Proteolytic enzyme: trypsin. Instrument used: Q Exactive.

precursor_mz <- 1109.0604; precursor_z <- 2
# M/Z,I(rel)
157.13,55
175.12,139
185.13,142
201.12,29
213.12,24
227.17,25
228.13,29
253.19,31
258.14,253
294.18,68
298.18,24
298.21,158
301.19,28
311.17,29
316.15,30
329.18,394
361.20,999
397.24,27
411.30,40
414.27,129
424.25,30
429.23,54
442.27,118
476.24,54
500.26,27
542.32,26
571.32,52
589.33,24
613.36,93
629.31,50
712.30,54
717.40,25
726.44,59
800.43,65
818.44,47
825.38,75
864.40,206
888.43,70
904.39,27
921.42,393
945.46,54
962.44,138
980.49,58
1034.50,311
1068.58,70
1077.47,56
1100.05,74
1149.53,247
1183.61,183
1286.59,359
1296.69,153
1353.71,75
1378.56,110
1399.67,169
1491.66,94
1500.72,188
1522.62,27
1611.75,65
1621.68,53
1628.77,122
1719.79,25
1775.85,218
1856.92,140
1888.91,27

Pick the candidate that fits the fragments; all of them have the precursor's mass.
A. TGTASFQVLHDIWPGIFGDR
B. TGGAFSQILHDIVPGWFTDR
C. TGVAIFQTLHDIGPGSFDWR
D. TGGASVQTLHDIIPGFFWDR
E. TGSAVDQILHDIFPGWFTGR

TGVAIFQTLHDIGPGSFDWR, choice C.

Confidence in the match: 99%
Interpreted peaks:
361.20 y2
329.18 b4
921.42 y8
1286.59 y11
1034.50 y9
258.14 b3
1149.53 y10
1775.85 y15
864.40 y7
1500.72 y13
1183.61 b11
1399.67 y12
1296.69 b12
185.13 int. AI
1856.92 b18
175.12 y1
414.27 a5
1628.77 y14
442.27 b5
1353.71 b13
1100.05 p-18^2+
888.43 y15^2+
1068.58 b10
1611.75 y14-17
800.43 b8-18
980.49 y17^2+
157.13 int. AI-28
571.32 b6-18
818.44 b8
424.25 b5-18
228.13 int. GVA
311.17 b4-18
301.19 a4
1888.91 y16
904.39 y8-17
717.40 b7
589.33 b6